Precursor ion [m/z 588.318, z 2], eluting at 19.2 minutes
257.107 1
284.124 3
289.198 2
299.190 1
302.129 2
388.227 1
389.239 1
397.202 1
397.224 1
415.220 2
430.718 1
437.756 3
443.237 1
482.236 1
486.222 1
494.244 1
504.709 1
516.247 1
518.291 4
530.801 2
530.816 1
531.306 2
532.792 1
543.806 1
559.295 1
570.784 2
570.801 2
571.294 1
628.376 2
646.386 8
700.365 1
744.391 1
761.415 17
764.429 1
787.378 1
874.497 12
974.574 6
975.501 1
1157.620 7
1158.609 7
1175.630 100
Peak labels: {"b3-H2O": 284.124, "b3": 302.129, "b4-H2O": 397.202, "b4": 415.220, "y7++": 437.756, "y4": 518.291, "y9++": 530.801, "y5-H2O": 628.376, "y5": 646.386, "y6-NH3": 744.391, "y6": 761.415, "b7": 787.378, "y7": 874.497, "precursor": 1175.630}
Ranking:
* N[Deamidated]SVIDKETIR: 99%
Elemental formula: C49H86N14O19; Backbone bonds with an ion: 6 of 9; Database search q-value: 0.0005; Protein: Biotin carboxyl carrier protein of acetyl-CoA carboxylase (accB, Q57DK2); Location: 5-14

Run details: The biological source of the sample is Brucella abortus. Sample details: material: cell lysate; extract: Strep-tag affinity pull-down of MpcA (MagStrep XT beads). Peptides were generated by digestion with trypsin. Instrument for these spectra: timsTOF Pro.